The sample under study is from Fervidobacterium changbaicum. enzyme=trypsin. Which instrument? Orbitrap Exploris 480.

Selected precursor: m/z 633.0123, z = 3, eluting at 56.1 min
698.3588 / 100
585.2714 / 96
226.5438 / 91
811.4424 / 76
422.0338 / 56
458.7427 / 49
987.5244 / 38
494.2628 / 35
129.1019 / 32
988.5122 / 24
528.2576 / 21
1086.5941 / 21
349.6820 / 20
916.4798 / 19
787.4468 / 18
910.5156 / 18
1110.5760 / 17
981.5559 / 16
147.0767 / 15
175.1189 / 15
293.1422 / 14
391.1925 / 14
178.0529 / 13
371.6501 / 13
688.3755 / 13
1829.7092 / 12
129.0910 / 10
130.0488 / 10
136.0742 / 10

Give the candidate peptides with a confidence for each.
M[Oxidation]LKELGVEAVIIGHSER [confident, 99%]

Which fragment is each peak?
{"175.12": "y1+", "391.19": "y3+", "528.26": "y4+", "585.27": "y5+", "293.14": "y5++", "698.36": "y6+", "349.68": "y6++", "811.44": "y7+", "910.52": "y8+", "981.56": "y9+", "1110.58": "y10+", "688.38": "b6+", "787.45": "b7+", "916.48": "b8+", "458.74": "b8++", "987.52": "b9+", "494.26": "b9++", "1086.59": "b10+"}